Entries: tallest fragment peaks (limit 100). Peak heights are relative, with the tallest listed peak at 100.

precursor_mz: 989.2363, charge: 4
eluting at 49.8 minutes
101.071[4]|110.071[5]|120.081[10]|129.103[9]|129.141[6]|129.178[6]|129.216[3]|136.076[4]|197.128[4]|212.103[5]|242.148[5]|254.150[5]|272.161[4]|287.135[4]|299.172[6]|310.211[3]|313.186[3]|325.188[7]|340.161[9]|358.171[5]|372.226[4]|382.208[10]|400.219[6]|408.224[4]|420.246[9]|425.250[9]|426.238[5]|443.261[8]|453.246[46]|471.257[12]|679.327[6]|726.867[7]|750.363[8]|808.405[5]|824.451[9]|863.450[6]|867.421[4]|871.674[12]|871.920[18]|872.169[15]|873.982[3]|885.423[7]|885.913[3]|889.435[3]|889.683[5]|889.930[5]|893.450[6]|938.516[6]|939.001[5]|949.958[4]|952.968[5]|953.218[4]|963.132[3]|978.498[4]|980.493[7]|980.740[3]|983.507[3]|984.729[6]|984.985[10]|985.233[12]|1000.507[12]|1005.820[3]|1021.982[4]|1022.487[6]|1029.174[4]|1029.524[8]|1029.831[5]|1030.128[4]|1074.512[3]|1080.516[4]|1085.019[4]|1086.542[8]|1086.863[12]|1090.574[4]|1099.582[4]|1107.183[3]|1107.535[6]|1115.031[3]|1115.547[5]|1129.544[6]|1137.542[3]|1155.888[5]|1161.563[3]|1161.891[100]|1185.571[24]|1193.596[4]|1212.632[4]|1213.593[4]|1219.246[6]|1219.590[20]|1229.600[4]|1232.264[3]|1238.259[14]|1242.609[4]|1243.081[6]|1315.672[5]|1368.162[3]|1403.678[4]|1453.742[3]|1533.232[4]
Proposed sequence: GALGTAPETAAQMAARLDADQEAVYHCLVHIASGDSSVK, 99%
PTMs: none
Formula: C167H269N49O58S2
Share of listed intensity explained: 57%
Backbone bonds with an ion: 18 of 38
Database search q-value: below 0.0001
Protein's organism: Akkermansia muciniphila
Precursor neutral mass: 3952.916 Da
Explained peaks:
420.246 y4
679.327 y7
750.363 y8
863.450 y9
1000.507 y10
1099.582 y11
1315.672 y13
726.867 y14++
808.405 y15++
893.450 y17++
1115.031 y21++
1029.174 y29+++
1086.542 y31+++
1129.544 y32+++
1161.891 y33+++
1185.571 y34+++
1219.246 y35+++
1238.259 y36+++
242.148 b3
299.172 b4
400.219 b5
471.257 b6
1085.019 b22++
129.103 y1-H2O
382.208 b5-H2O
453.246 b6-H2O
1161.563 b24-NH3++
1242.609 b25-H2O++
1243.081 b25-NH3++
101.071 a2
372.226 a5
443.261 a6
984.729 precursor-H2O++++
984.985 precursor-NH3++++
254.150 int LGT-H2O
272.161 int LGT
110.071 Imm-H
136.076 Imm-Y
985.233 precursor-NH3++++ M+1
1219.590 y35+++ M+1

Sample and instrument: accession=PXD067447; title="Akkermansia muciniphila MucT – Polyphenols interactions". The sample was sourced from Akkermansia muciniphila ATCC BAA-835. The sample: strain: MucT (ATCC BAA-835); material: cells; medium: basal medium; treatment: vehicle control; time: 21 h. The protein sample was treated with trypsin for digestion. Instrument: Orbitrap Exploris 480, HCD.